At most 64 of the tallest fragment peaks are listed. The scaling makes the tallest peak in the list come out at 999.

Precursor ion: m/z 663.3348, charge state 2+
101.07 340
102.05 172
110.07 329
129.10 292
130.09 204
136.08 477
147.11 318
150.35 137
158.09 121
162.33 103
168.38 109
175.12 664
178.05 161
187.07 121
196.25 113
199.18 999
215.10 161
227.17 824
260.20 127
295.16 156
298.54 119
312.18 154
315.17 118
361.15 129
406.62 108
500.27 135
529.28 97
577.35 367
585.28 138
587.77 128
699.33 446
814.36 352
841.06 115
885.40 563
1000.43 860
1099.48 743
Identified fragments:
175.12	y1 +R
312.18	y2 +H
585.28	y4 +C(+57.02)L
699.33	y5 +N
814.36	y6 +D
885.40	y7 +A
1000.43	y8 +D
1099.48	y9 +V
227.17	b2 +LL
158.09	y1-NH3
295.16	y2-NH3
199.18	a2
187.07	int DA
215.10	int VD
110.07	imm. H
Plausible peptides:
- LLVDADNC(+57.02)LHR | 99%
Calculated mass: 1324.6558 Da
Mass error: -0.5 ppm
Cleavages seen: 8 of 10
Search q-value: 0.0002
Protein: Family with sequence similarity 120 member A (Fam120a, D4AB03)
Measured neutral mass: 1324.655 Da

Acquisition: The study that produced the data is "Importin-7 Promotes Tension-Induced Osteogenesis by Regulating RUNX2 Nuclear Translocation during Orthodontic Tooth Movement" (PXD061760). The biological source of the sample is Rattus norvegicus. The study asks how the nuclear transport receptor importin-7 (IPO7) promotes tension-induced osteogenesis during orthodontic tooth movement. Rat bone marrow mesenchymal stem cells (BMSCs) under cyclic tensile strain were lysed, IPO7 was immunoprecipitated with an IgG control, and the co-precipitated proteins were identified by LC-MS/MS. Sample details: material: bone marrow mesenchymal stem cells (lysate); pull-down: anti-IPO7 antibody; extract: immunoprecipitate. enzyme=trypsin. The data come from Q Exactive. Where isotope peaks gave a fragment's charge, it was converted to its singly charged m/z.